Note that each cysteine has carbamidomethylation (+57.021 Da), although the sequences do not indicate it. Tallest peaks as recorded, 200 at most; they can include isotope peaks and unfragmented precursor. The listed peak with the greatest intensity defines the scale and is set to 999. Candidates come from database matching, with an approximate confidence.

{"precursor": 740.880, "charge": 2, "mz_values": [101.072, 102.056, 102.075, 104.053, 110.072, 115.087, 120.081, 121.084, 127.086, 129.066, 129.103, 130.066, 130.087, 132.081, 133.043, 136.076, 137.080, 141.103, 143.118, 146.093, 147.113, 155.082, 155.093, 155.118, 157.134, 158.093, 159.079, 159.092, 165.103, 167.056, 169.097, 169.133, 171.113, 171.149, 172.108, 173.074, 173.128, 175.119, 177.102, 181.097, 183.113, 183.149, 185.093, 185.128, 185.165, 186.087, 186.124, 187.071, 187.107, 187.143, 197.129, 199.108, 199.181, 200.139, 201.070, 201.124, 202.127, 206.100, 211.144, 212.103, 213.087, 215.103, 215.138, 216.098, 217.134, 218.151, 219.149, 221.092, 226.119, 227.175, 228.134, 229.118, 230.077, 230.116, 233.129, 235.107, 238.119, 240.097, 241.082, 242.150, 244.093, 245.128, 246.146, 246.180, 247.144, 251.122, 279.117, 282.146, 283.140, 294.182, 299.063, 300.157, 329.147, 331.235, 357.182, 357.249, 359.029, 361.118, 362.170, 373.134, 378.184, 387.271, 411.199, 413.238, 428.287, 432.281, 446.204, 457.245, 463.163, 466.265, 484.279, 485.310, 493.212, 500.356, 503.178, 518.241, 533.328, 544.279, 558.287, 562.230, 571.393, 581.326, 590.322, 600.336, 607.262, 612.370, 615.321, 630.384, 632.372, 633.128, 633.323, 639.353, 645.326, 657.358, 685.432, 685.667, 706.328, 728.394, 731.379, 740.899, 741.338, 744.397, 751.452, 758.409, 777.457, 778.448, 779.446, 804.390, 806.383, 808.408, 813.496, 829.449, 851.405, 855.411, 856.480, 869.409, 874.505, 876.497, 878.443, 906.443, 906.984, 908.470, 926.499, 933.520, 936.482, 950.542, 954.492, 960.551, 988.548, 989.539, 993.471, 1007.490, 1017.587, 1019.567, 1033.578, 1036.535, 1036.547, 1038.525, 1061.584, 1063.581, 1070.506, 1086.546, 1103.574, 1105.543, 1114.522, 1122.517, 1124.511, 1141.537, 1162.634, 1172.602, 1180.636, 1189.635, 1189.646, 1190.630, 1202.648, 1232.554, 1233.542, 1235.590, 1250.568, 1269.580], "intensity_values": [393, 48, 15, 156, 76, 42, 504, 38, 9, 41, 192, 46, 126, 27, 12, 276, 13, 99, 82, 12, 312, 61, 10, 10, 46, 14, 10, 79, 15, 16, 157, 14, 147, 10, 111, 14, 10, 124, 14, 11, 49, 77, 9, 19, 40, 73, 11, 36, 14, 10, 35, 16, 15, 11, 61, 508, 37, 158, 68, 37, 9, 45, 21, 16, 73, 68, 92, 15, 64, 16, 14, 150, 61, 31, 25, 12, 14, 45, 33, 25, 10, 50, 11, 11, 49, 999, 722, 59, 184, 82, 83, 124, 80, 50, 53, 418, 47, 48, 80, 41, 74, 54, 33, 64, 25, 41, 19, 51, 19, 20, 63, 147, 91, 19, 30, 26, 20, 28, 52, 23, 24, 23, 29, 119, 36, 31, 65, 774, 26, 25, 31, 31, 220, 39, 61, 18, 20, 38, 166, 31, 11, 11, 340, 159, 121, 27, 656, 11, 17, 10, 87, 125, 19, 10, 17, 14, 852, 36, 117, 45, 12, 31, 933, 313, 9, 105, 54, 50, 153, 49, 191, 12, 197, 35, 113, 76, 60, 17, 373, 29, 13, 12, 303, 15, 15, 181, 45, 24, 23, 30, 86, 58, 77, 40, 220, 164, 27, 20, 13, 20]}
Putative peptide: MFVDNPFPTTLAK
Probability correct: 99%
PTMs: none
Monoisotopic mass: 1479.7432 Da
Protein match: Intraflagellar transport protein 122 homolog (Tb10.70.1660, Q38B65)
Position in protein: 443-455
Protein's organism: Trypanosoma brucei
Precursor neutral mass: 1479.745 Da
Order taken from the database: M1-F2
Annotation: 147.113 [y1], 218.151 [y2], 331.235 [y3], 432.281 [y4], 533.328 [y5], 630.384 [y6], 777.457 [y7], 874.505 [y8], 988.548 [y9], 1103.574 [y10], 1202.648 [y11], 279.117 [b2], 378.184 [b3], 493.212 [b4], 129.103 [y1-H2O], 130.087 [y1-NH3], 200.139 [y2-H2O], 201.124 [y2-NH3], 612.370 [y6-H2O], 1086.546 [y10-NH3], 251.122 [a2], 282.146 [int PTT-H2O], 300.157 [int PTT], 329.147 [int VDN], 362.170 [int FVD], 413.238 [int PTTL], 484.279 [int PTTLA], 544.279 [int PFPTT], 657.358 [int PFPTTL], 104.053 [Imm-M], 120.081 [Imm-F], 121.084 [Imm-F iso1], 202.127 [y2-NH3 iso1]

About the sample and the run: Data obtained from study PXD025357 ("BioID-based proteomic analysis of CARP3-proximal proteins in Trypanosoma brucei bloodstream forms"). The sample comes from Trypanosoma brucei. The study asks which proteins lie close to the flagellar tip protein CARP3, which is needed for social motility and tsetse fly salivary gland colonization in Trypanosoma brucei. Sample details: material: cells; time: bloodstream form. The enzyme used for digestion was trypsin. Analysis was carried out on Q Exactive. Charge deconvolution was applied to those fragments whose charge was readable.